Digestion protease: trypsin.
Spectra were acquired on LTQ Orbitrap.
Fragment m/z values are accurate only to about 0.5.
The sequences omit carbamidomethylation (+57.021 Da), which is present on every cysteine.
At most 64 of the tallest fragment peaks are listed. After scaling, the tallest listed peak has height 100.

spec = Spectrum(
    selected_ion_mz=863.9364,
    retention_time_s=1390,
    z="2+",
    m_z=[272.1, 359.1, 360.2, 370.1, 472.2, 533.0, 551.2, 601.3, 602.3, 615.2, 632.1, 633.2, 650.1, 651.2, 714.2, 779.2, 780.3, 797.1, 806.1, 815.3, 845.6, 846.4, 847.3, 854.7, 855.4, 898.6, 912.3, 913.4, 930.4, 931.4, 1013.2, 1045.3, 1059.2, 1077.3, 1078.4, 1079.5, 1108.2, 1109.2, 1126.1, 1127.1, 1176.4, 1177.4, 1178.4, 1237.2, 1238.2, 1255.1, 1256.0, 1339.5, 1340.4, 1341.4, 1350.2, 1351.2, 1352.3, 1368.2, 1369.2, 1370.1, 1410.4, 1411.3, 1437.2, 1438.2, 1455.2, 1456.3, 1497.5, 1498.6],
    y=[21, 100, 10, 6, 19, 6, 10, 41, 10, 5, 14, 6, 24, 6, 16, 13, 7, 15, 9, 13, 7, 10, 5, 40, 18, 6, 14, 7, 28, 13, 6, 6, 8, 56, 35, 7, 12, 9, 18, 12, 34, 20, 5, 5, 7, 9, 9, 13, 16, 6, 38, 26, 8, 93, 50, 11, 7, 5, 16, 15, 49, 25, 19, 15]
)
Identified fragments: y2 +PR = 272.1, y3 +S = 359.1, y4 +L = 472.2, y5 +E = 601.3, y6 +I = 714.2, y7 +T = 815.3, y8 +D = 930.4, y9 +F = 1077.3, y10 +V = 1176.4, y11 +Y = 1339.5, y12 +A = 1410.4, y13 +S = 1497.5, b5 = 551.2, b6 +V = 650.1, b7 +F = 797.1, b8 +D = 912.3, b9 +T = 1013.2, b12 +IEL = 1368.2, b4-H2O = 370.1, b5-H2O = 533.0, b6-H2O = 632.1, b7-H2O = 779.2, b11-NH3 = 1238.2, parent-H2O(2+) = 854.7, y3 iso1 = 360.2, y5 iso1 = 602.3, b6 iso1 = 651.2, b7-H2O iso1 = 780.3, y8 iso1 = 931.4, y9 iso1 = 1078.4, y10 iso1 = 1177.4, b12 iso1 = 1369.2, y12 iso1 = 1411.3, y13 iso1 = 1498.6
Sequence: TQSAYVFDTIELSPR [0.99]
Modified residues: none
Molecular formula: C77H119N19O26
Calculated monoisotopic mass: 1725.8574 Da
Mass error: +0.5 ppm
Intensity explained: 67%
Bonds covered: 12 of 14
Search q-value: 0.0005
Neutral mass: 1725.858 Da